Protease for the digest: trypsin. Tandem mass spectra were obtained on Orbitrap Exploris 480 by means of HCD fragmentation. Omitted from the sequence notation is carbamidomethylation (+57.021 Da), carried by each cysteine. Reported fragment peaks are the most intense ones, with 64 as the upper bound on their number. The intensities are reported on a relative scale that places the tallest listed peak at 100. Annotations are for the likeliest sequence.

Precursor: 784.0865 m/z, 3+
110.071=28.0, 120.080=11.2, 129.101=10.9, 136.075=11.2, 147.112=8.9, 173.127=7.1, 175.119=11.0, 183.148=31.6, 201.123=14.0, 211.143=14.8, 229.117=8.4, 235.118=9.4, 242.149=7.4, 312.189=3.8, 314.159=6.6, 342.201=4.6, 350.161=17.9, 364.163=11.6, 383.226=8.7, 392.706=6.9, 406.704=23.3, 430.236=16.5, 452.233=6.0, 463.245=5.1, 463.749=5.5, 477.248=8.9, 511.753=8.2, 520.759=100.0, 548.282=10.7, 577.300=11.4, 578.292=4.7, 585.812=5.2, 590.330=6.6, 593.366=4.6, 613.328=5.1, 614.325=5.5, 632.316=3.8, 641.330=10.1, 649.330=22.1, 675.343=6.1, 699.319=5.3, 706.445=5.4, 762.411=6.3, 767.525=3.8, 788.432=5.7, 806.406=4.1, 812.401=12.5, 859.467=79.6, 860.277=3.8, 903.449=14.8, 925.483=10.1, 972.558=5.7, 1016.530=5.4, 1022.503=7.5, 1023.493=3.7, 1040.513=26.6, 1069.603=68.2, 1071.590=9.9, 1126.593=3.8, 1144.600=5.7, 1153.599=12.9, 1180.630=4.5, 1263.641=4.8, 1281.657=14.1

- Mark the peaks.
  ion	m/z
imm(H)	110.07
y1-H2O	129.10
y1	147.11
internal-PL-CO	183.15
internal-LD-CO	201.12
internal-PL	211.14
internal-LD	229.12
b2	235.12
internal-LQ	242.15
internal-PIT	312.19
b3-H2O	314.16
internal-LLD	342.20
b6^2	350.16
y3	364.16
internal-PITA	383.23
b7^2	406.70
y8^2	430.24
b8^2	463.25
b8^2+i	463.75
y4	477.25
b9-H2O^2	511.75
b9^2	520.76
y5	548.28
b10^2	577.30
internal-PHTEL	578.29
y11-H2O^2	590.33
internal-PLPITA	593.37
b11^2	641.33
y6	649.33
internal-PPHTEL	675.34
b6	699.32
y7	762.41
b7	812.40
y8	859.47
b8	925.48
y9	972.56
b9-H2O	1022.50
b9	1040.51
y10	1069.60
b10	1153.60
y11-NH3	1180.63
b11-H2O	1263.64
b11	1281.66

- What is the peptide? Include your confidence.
  1) HPPHTELLDLQPLPITALGCK | confident

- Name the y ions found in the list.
  y1, y3, y4, y5, y6, y7, y8, y9 and y10.

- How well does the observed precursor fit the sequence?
  The calculated value is m/z 784.0911, and the resulting error is -5.9 ppm.

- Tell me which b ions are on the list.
  b2, b6, b7, b8, b9, b10 and b11.